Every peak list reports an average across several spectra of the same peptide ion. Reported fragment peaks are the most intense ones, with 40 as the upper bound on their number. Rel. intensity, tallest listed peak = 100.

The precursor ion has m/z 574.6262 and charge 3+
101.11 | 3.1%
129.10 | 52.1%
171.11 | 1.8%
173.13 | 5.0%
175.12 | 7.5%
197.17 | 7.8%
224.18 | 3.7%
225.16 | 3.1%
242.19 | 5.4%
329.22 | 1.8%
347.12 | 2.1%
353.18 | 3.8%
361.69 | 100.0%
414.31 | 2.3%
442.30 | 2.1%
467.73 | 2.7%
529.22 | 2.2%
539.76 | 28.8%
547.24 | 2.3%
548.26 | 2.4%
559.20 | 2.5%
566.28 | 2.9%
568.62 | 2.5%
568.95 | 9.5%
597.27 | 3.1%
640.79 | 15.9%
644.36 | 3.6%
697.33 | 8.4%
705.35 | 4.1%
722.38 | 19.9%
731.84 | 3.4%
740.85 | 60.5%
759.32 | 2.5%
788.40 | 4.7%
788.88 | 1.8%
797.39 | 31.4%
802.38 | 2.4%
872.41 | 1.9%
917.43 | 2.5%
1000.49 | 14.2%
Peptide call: KLSISDGSPDPYMRR (high, 99%)
Mods: none
Chemical formula: C73H120N22O24S
Calculated mass: 1720.8567 Da
Matched intensity: 79%
Cleavages seen: 9 of 14
Peak annotations: 101.11: a1, 175.12: y1, 224.18: b2-H2O, 225.16: b2-NH3, 242.19: b2, 329.22: b3, 347.12: int. SDGS, 353.18: y5-NH3++, 361.69: y5++, 414.31: a4, 442.30: b4, 467.73: y7++, 539.76: y9++, 548.26: int. PYMR, 568.62: precursor-H2O+++, 568.95: precursor-NH3+++, 597.27: y10++, 640.79: y11++, 644.36: b6, 697.33: y12++, 705.35: y5-NH3, 722.38: y5, 731.84: y13-H2O++, 740.85: y13++, 797.39: y14++, 917.43: y7-NH3, 1000.49: b10

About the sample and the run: The sample under study is from Escherichia coli. Fragmentation mode: HCD.